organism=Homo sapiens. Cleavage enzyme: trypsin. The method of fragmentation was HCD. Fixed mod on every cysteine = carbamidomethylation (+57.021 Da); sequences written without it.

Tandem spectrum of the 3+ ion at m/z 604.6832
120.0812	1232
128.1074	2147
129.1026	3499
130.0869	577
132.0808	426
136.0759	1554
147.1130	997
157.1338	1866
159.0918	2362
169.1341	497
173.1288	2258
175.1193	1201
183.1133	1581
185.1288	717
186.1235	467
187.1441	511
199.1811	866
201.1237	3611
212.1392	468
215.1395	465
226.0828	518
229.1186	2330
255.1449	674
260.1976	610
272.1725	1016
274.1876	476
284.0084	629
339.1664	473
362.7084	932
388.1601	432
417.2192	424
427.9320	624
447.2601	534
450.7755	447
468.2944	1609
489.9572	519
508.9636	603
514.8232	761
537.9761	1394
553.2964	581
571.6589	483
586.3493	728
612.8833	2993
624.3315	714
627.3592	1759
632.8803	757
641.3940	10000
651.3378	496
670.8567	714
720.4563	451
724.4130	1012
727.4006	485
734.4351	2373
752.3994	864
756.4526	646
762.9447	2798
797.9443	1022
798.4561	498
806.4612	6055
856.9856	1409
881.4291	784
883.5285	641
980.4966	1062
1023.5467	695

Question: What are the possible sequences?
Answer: VTSGWGPVKYLRPVPR (prob. 99%)

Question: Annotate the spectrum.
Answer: 641.3940 -> y11(2+); 806.4612 -> y14(2+); 201.1237 -> b2; 612.8833 -> y10(2+); 762.9447 -> y13(2+); 734.4351 -> y12(2+); 159.0918 -> immonium W; 173.1288 -> a2; 468.2944 -> y4; 183.1133 -> b2-H2O; 136.0759 -> immonium Y; 856.9856 -> y15(2+); 537.9761 -> y14(3+); 175.1193 -> y1; 797.9443 -> y14-NH3(2+); 272.1725 -> y2; 514.8232 -> y8(2+); 632.8803 -> y11-NH3(2+); 255.1449 -> y2-NH3; 508.9636 -> y13(3+); 571.6589 -> y15(3+); 186.1235 -> y3(2+); 720.4563 -> y6-NH3; 450.7755 -> y7(2+); 388.1601 -> SGWG internal